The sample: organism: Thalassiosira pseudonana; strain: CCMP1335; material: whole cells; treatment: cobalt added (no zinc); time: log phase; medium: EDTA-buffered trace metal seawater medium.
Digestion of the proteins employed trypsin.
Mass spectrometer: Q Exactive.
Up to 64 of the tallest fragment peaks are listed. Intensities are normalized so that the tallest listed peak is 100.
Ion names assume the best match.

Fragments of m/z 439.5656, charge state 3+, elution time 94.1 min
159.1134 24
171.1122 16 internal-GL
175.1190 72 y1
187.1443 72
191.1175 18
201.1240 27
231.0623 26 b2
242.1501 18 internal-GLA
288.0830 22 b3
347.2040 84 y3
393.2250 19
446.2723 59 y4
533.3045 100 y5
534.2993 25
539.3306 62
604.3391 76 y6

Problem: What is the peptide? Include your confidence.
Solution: DDGLAAGIASVATR
P(correct): 0.99
Next best: none close

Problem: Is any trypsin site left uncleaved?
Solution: No site was missed.

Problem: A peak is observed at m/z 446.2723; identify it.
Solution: The ion y4 gives the peak at m/z 446.2723; it corresponds to the last 4 residues (VATR), charge 1+.

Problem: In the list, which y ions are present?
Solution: y1, y3, y4, y5 and y6.